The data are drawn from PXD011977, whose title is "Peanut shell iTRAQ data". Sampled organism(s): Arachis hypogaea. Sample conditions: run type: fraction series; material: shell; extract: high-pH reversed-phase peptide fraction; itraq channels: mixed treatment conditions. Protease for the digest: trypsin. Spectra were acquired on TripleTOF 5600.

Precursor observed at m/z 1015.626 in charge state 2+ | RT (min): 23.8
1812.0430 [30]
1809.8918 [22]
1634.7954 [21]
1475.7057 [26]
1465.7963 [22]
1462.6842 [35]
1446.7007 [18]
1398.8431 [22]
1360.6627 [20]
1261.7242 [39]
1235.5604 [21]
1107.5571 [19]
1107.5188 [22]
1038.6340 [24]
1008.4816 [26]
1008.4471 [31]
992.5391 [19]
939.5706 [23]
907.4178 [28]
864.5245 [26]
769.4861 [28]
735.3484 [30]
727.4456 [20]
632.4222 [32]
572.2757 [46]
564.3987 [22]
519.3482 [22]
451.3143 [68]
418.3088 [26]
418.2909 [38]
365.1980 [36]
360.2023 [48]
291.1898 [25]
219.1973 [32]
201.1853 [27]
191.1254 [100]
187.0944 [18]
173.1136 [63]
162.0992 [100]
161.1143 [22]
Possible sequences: {"[iTRAQ8plex]-LTLHGLVQHYIK[iTRAQ8plex]": "99%"}
Mods: an iTRAQ 8-plex tag on the N-terminus and an iTRAQ 8-plex tag on K12; Intensity explained: 20%; Bonds covered: 7 of 11; Stretches of unproven order: G5-Q8, H9-Y10
Fragment ions: 418.2909 is b1, 451.3143 is y1, 519.3482 is b2, 564.3987 is y2, 632.4222 is b3, 769.4861 is b4, 864.5245 is y4, 1398.8431 is y9